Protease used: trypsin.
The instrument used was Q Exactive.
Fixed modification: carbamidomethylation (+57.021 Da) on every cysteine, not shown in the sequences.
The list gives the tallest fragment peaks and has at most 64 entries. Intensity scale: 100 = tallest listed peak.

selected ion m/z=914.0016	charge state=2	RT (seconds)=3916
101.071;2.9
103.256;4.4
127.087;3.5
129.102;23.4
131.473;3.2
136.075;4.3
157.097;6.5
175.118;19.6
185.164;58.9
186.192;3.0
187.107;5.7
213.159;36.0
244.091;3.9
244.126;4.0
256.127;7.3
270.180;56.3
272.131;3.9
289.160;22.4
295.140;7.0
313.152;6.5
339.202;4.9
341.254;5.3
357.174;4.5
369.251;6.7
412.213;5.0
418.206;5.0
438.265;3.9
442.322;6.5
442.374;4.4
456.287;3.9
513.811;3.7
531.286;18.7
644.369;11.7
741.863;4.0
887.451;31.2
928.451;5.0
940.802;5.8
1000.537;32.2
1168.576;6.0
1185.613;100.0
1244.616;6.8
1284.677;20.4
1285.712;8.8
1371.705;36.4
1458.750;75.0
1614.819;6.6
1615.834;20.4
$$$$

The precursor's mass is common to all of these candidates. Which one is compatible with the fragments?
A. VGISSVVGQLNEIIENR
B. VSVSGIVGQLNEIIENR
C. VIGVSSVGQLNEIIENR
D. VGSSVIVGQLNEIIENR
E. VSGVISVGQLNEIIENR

Choice C (VIGVSSVGQLNEIIENR).

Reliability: confident
Marked peaks:
- 101.071: Imm-Q
- 129.102: int. GV-CO
- 157.097: int. GV
- 175.118: y1+
- 185.164: a2+
- 187.107: int. VS
- 213.159: b2+
- 244.091: int. NE
- 244.126: int. GVS
- 270.180: b3+
- 272.131: y2-NH3+
- 289.160: y2+
- 341.254: a4+
- 357.174: int. LNE
- 369.251: b4+
- 418.206: y3+
- 438.265: b5-H2O+
- 456.287: b5+
- 531.286: y4+
- 644.369: y5+
- 887.451: y7+
- 1000.537: y8+
- 1168.576: y10-NH3+
- 1185.613: y10+
- 1284.677: y11+
- 1371.705: y12+
- 1458.750: y13+
- 1614.819: y15+